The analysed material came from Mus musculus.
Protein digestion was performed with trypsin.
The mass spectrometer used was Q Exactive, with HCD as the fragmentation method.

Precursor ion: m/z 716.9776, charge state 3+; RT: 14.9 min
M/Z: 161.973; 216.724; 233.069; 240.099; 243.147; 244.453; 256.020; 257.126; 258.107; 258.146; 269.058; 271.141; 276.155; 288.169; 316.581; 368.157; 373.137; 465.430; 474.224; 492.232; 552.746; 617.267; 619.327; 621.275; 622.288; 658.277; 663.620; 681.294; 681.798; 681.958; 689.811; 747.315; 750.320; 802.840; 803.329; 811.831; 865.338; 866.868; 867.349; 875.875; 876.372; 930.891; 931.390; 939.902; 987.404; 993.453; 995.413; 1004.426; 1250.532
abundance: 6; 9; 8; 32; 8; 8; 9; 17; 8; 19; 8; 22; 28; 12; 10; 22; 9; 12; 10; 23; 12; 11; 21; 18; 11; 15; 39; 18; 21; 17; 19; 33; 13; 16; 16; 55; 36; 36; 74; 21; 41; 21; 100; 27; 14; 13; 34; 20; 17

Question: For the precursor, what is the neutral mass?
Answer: Neutral mass = 3 × (m/z − 1.00728) = 2147.911 Da.

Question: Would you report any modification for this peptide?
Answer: No, none to report.

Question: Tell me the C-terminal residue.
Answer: K (lysine).

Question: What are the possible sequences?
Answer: AAQQQEDQEQKDEESEEK
Conf.: almost certain

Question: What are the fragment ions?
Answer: 276.155 is y2+ +EK; 492.232 is y4+ +SE; 621.275 is y5+ +E; 750.320 is y6+ +E; 865.338 is y7+ +D; 993.453 is y8+ +K; 1250.532 is y10+ +EQ; 689.811 is y11++ +Q; 747.315 is y12++ +D; 811.831 is y13++ +E; 875.875 is y14++ +Q; 939.902 is y15++ +Q; 271.141 is b3+ +AAQ; 258.146 is y2-H2O+; 474.224 is y4-H2O+; 552.746 is y9-NH3++; 617.267 is y10-NH3++; 681.294 is y11-NH3++; 802.840 is y13-H2O++; 803.329 is y13-NH3++; 866.868 is y14-H2O++; 867.349 is y14-NH3++; 930.891 is y15-H2O++; 931.390 is y15-NH3++; 995.413 is y16-NH3++; 243.147 is a3+; 240.099 is internal-QE-H2O; 257.126 is internal-QQ; 258.107 is internal-QE; 373.137 is internal-QED; 681.798 is y11-NH3++ isotope; 876.372 is y14++ isotope

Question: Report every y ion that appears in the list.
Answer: y2, y4, y5, y6, y7, y8, y10, y11, y12, y13, y14 and y15.

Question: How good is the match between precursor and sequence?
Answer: The calculated m/z equals 716.9770; accordingly, the error equals +0.9 ppm.

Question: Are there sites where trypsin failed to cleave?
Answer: The peptide has 1, after K11.